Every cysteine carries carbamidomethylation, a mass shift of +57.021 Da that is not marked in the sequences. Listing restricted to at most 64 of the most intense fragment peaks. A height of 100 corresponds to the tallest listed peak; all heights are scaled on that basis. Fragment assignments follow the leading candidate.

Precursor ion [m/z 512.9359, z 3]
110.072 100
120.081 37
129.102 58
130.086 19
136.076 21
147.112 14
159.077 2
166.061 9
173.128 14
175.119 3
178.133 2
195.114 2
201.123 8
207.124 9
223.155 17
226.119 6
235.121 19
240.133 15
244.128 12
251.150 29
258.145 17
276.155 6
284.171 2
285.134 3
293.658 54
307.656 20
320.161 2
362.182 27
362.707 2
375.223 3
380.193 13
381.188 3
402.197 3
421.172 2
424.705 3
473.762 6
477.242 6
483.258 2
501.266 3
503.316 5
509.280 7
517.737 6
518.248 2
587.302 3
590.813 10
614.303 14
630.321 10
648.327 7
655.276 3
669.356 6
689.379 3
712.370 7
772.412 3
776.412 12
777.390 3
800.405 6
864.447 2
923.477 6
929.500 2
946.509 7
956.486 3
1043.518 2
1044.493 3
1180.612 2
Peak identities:
y1 +K: 147.11
y2 +E: 276.16
y3 +V: 375.22
y4 +K: 503.32
y6 +AD: 689.38
y7 +S: 776.41
y8 +F: 923.48
b2 +HL: 251.15
b3 +E: 380.19
b4 +P: 477.24
b5 +H: 614.30
b5++: 307.66
b6++ +F: 381.19
b7++ +S: 424.71
b9++ +AD: 517.74
y1-H2O: 129.10
y1-NH3: 130.09
y2-H2O: 258.15
y9-NH3: 1043.52
b3-H2O: 362.18
a2: 223.16
int SA: 159.08
int DK: 244.13
int HF: 285.13
int SADK: 402.20
int FSAD: 421.17
H immonium: 110.07
F immonium: 120.08
Candidate: HLEPHFSADKVEK [very likely]
Modified residues: none | Molecular formula: C69H105N19O21 | Share of listed intensity explained: 62% | Backbone bonds with an ion: 10 of 12 | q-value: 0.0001 | Source protein: 2-methylcitrate dehydratase (NCU00680, Q7SHX3) | Residues: 521-533

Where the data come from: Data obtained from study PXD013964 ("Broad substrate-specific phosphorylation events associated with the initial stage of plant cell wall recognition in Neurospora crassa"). The analysed material came from Neurospora crassa. Experimental condition: strain: FGSC 2489; genotype: wild type; medium: Vogel's salts, pre-grown on 2% sucrose; treatment: glucomannodextrins; dose: 2 mM; time: 2 minute. The sample was digested using trypsin. Instrument for these spectra: Q Exactive.